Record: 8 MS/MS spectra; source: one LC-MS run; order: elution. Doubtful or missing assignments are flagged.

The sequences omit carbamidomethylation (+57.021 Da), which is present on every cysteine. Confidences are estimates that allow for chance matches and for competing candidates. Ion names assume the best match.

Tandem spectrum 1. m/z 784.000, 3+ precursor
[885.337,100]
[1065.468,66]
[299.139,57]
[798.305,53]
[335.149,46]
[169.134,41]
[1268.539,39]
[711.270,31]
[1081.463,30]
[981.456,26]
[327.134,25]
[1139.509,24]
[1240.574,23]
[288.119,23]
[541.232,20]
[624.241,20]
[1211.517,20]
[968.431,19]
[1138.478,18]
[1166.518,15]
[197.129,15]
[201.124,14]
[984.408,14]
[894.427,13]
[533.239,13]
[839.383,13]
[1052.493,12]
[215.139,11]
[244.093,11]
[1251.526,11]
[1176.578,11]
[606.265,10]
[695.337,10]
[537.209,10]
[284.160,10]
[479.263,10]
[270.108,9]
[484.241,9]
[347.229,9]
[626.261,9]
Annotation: 335.149 is y2 +CR, 537.209 is y4 +SD, 624.241 is y5 +S, 711.270 is y6 +S, 798.305 is y7 +S, 885.337 is y8 +S, 984.408 is y9 +V, 1081.463 is y10 +P, 541.232 is y10++, 1138.478 is y11 +G, 479.263 is b4, 695.337 is b6 +SE, 839.383 is b8 +GS, 968.431 is b9 +E, 1211.517 is b11 +NE, 606.265 is b11++, 1268.539 is b12 +G, 626.261 is b12-NH3++, 201.124 is a2, 169.134 is PV-CO internal, 197.129 is PV internal, 244.093 is EN internal, 284.160 is PVS internal
Putative IDs:
  DLLHSEGSENEGPVSSSSSDCR picked at isotope +1 (confidence 90%)

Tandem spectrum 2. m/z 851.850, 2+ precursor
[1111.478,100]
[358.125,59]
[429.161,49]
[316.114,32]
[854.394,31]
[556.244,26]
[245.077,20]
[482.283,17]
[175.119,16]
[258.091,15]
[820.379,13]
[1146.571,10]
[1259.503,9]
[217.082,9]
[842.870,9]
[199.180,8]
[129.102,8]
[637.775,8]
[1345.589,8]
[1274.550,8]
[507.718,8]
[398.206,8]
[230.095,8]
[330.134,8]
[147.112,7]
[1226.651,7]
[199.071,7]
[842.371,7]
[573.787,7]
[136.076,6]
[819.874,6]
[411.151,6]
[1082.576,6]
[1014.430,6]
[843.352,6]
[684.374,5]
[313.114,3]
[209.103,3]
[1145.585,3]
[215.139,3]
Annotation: 175.119 is y1 +R, 482.283 is y4 +IGH, 854.394 is y7 +PCD, 1014.430 is y8 +C, 507.718 is y8++, 1111.478 is y9 +P, 556.244 is y9++, 1274.550 is y10 +Y, 637.775 is y10++, 1345.589 is y11 +A, 843.352 is parent-NH3++, 230.095 is PC-CO internal, 258.091 is PC internal, 136.076 is immonium Y
Putative IDs:
  [Carbamyl]-ANEAYPCPCDIGHR (confidence 99%)

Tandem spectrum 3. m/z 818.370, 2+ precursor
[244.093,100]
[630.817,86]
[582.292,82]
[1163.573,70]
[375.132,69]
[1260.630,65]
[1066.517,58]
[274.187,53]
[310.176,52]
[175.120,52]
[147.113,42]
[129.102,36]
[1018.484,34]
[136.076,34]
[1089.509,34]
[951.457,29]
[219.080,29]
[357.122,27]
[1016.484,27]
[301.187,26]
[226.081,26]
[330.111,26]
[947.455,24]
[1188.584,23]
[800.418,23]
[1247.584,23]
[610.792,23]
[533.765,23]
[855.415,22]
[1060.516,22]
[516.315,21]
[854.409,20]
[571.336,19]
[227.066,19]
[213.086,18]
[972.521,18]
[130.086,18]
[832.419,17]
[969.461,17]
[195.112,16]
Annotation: 147.113 is y1 +K, 310.176 is y2 +Y, 855.415 is y7, 969.461 is y9 +GG, 1066.517 is y10 +P, 533.765 is y10++, 1163.573 is y11 +P, 582.292 is y11++, 1260.630 is y12 +P, 630.817 is y12++, 244.093 is b2 +QD, 375.132 is b3 +M, 129.102 is y1-H2O, 130.086 is y1-NH3, 951.457 is y9-H2O, 226.081 is b2-H2O, 227.066 is b2-NH3, 357.122 is b3-H2O, 195.112 is PP internal, 136.076 is immonium Y
Putative IDs:
  QDMPPPGGYGPIDYK picked at isotope +1 (confidence 90%)

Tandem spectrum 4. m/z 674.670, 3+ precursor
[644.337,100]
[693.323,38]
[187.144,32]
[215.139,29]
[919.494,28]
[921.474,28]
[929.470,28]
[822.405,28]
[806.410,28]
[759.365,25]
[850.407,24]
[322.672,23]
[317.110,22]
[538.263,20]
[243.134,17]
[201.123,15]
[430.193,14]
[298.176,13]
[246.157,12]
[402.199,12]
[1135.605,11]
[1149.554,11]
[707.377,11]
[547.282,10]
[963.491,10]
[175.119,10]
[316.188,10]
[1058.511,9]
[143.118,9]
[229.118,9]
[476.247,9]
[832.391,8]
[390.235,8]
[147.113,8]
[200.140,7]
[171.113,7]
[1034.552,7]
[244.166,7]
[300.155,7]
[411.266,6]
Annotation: 175.119 is y1 +R, 246.157 is y2 +A, 476.247 is y4 +TE, 547.282 is y5 +A, 644.337 is y6 +P, 322.672 is y6++, 759.365 is y7 +D, 929.470 is y9 +GL, 1058.511 is y10 +E, 229.118 is b2 +DL, 300.155 is b3 +A, 538.263 is b5 +HT, 850.407 is b8 +PSQ, 963.491 is b9 +L, 1149.554 is b11 +EG, 832.391 is b8-H2O, 201.123 is a2, 143.118 is GL-CO internal, 171.113 is GL internal, 215.139 is LE-CO internal, 243.134 is LE internal
Putative IDs:
  DLAHTPSQLEGLDPATEAR picked at isotope +1 (confidence 90%)

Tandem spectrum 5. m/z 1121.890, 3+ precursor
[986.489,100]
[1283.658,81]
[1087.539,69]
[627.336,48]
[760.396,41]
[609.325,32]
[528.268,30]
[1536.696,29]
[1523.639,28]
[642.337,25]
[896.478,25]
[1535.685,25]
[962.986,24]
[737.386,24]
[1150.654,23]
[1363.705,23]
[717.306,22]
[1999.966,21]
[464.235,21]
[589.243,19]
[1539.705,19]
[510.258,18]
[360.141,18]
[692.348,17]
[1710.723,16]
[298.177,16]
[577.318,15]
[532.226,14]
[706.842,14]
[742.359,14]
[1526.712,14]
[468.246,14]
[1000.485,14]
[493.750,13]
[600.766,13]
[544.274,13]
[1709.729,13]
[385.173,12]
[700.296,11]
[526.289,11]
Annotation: 760.396 is y7, 986.489 is y9 +PE, 493.750 is y9++, 1087.539 is y10 +T, 544.274 is y10++, 1283.658 is y12 +PV, 642.337 is y12++, 1999.966 is y19, 1000.485 is y19++, 528.268 is b5, 627.336 is b6 +V, 896.478 is b9 +PTA, 1363.705 is b13, 510.258 is b5-H2O, 609.325 is b6-H2O, 298.177 is VPT internal, 468.246 is PELQ internal, 526.289 is PETVV internal, 589.243 is PSTSTD internal
Putative IDs:
  TPETVVPTAPELQPSTSTDQPVTPEPTSQATR picked at isotope +1 (confidence 90%)

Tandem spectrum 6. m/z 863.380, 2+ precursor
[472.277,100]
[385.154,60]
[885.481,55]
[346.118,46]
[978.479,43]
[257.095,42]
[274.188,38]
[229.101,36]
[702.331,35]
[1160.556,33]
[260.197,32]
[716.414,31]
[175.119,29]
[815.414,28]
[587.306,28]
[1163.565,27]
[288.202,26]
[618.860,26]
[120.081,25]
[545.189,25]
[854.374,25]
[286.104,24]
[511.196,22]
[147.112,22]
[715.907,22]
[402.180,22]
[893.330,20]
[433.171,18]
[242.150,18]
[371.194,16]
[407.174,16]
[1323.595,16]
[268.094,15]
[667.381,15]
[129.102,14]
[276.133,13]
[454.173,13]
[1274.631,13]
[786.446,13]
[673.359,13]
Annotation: 147.112 is y1 +K, 260.197 is y2 +L, 472.277 is y4 +PD, 587.306 is y5 +D, 702.331 is y6 +D, 815.414 is y7 +L, 978.479 is y8 +Y, 1163.565 is y10 +GQ, 1323.595 is y11 +C, 402.180 is b3 +CIQ, 129.102 is y1-H2O, 385.154 is b3-NH3, 545.189 is b4-NH3, 893.330 is b7-NH3, 854.374 is parent-NH3++, 242.150 is IQ internal, 346.118 is QCG internal
Putative IDs:
  CIQCGQYLDDPDLK picked at isotope +1 (confidence 90%)

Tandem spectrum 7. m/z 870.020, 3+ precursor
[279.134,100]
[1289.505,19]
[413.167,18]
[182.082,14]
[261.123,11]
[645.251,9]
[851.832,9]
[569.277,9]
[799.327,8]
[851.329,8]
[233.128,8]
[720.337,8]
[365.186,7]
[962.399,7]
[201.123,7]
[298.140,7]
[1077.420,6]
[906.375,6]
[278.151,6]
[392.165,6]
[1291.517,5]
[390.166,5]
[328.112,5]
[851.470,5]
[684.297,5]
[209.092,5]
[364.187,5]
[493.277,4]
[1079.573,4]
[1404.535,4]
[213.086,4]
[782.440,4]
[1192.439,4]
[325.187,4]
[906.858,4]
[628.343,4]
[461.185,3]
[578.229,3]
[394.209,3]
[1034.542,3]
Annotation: 278.151 is y2 +MK, 365.186 is y3 +S, 569.277 is y5 +GF, 684.297 is y6 +D, 799.327 is y7 +D, 962.399 is y8 +Y, 1077.420 is y9 +D, 1192.439 is y10 +D, 1289.505 is y11 +P, 645.251 is y11++, 1404.535 is y12 +D, 851.329 is y15++ +PAE, 578.229 is b5, 261.123 is y2-NH3, 906.858 is y16-NH3++, 298.140 is PAE internal, 328.112 is DPD internal, 390.166 is EPY internal, 392.165 is PYM internal, 413.167 is PAED internal, 720.337 is PYMSIQ internal, 851.832 is y15++ isotope
Putative IDs:
  GEPYMSIQPAEDPDDYDDGFSMK picked at isotope +1 (confidence 65%)
  GEPYMSIQ[Deamidated]PAEDPDDYDDGFSMK (confidence 25%)
The extra dalton could be deamidation or an isotope peak.

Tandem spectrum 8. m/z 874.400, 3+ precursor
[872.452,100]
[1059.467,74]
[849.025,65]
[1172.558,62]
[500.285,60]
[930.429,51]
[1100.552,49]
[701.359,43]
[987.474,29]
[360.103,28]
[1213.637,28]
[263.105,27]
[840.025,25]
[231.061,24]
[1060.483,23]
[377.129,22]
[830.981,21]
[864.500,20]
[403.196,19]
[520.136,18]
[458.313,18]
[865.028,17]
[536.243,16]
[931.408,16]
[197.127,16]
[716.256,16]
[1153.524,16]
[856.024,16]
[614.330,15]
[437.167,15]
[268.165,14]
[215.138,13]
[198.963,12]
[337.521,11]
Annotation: 500.285 is y4, 614.330 is y5 +N, 701.359 is y6 +S, 930.429 is y8 +ND, 1059.467 is y9 +E, 1172.558 is y10 +I, 231.061 is b2 +DD, 360.103 is b3 +E, 520.136 is b4 +C, 716.256 is b6 +PV
Putative IDs:
  DDECPVVNAYATLIENDSNPEVR picked at isotope +1 (confidence 85%)
  DDECPVVN[Deamidated]AYATLIENDSNPEVR (confidence 5%)
The extra dalton could be deamidation or an isotope peak.

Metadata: The analysed material came from Homo sapiens. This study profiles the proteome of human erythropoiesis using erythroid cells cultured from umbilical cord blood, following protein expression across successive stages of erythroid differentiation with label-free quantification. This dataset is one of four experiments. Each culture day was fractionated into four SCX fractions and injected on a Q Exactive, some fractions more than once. Sample conditions: material: erythroid cells differentiated from umbilical cord blood; fraction: SCX fraction 2; method: label-free, Q Exactive. Digestion enzyme: trypsin. MS/MS fragmentation: HCD.